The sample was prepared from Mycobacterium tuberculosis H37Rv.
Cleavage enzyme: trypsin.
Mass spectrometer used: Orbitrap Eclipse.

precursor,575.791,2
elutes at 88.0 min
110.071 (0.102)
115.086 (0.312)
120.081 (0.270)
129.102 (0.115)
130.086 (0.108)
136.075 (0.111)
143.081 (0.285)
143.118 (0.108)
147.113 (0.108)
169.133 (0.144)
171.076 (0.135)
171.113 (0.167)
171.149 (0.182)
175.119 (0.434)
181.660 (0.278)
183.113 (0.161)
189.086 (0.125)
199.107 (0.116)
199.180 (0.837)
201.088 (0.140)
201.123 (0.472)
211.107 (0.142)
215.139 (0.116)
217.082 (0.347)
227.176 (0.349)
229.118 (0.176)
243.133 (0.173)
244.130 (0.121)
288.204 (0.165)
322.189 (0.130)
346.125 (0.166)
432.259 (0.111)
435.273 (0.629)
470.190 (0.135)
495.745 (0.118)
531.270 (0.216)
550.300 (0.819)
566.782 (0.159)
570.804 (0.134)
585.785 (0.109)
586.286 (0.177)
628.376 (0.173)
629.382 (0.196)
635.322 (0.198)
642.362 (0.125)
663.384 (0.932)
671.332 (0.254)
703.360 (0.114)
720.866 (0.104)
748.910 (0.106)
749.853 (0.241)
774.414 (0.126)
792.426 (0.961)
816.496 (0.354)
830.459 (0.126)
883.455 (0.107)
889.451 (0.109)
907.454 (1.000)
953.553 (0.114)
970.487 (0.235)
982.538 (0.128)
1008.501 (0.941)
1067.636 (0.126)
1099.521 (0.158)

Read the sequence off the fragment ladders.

The 2+ precursor at m/z 575.791 corresponds to a neutral mass of 1149.567 Da.

y series (read from the C-terminus; start 19.018, water plus a proton):
y1 175.119: +156.101 = R
y2 288.204: +113.085 = L/I
y3 435.273: +147.069 = F
y4 550.300: +115.027 = D
y5 663.384: +113.084 = L/I
y6 792.426: +129.042 = E
y7 907.454: +115.028 = D
y8 1008.501: +101.047 = T
What remains between the final y ion and the whole peptide (MH+)? 142.07 = tentatively A + A

b ions, from the N-terminus, starting at a proton (1.007):
b2 143.081: +142.074 = tentatively A + A
b3 244.130: +101.049 = T

These steps get as far as [gap 142.074]TDELDFLR, leaving the gaps open. Mass does not tell L from I, so L stands for either.

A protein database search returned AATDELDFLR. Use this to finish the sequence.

The gap of 142.074 is AA, calculated 142.074.
The peptide's calculated mass is 1149.567 Da.

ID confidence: 0.99
Annotated peaks: a2 (115.09) | imm. F (120.08) | b2 (143.08) | y1 (175.12) | int TD-CO (189.09) | int LD-CO (201.12) | int EL-CO (215.14) | int TD (217.08) | int LD (229.12) | int EL (243.13) | b3 (244.13) | y2 (288.20) | int TDE (346.13) | y3 (435.27) | b5-H2O (470.19) | y8-H2O 2+ (495.75) | y9-H2O 2+ (531.27) | y4 (550.30) | precursor-H2O 2+ (566.78) | y5 (663.38) | y6-H2O (774.41) | y6 (792.43) | y7-H2O (889.45) | y7 (907.45) | y8 (1008.50)